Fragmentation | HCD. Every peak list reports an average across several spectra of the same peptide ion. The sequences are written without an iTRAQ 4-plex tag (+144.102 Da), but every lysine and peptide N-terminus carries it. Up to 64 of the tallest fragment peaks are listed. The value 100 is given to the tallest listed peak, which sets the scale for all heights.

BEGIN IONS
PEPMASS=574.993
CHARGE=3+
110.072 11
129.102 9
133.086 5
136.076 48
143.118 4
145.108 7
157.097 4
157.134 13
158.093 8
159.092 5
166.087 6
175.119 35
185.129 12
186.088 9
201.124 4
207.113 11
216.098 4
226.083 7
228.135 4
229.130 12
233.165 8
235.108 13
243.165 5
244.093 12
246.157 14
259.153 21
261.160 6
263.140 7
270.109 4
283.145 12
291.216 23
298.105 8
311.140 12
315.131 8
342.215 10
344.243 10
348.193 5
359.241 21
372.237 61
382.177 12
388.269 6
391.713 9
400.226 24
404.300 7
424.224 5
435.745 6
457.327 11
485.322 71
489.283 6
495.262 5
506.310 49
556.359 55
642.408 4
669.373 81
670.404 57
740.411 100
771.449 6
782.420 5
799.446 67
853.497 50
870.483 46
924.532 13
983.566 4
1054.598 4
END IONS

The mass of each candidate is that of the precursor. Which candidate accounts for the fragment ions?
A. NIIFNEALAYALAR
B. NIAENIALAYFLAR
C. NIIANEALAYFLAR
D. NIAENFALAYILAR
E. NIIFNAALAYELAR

C (NIIANEALAYFLAR).

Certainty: 0.99
Peaks accounted for:
immonium Y	136.076
cleaved tag	145.108
IA-CO internal	157.134
y1-NH3	158.093
y1	175.119
IA internal	185.129
AN internal	186.088
AY-CO internal	207.113
NE-CO internal	216.098
NE-H2O internal	226.083
y2-NH3	229.130
FL-CO internal	233.165
AY internal	235.108
NE internal	244.093
y2	246.157
b1	259.153
FL internal	261.160
YF-CO internal	283.145
YF internal	311.140
ANE internal	315.131
y3-NH3	342.215
a2	344.243
LAY internal	348.193
y3	359.241
b2	372.237
AYF internal	382.177
YFL internal	424.224
a3	457.327
b3	485.322
y4-NH3	489.283
LAYF internal	495.262
y4	506.310
b4	556.359
a5	642.408
y5	669.373
b5	670.404
y6	740.411
a6	771.449
b6-NH3	782.420
b6	799.446
y7	853.497
b7	870.483
y8	924.532
b8	983.566
b9	1054.598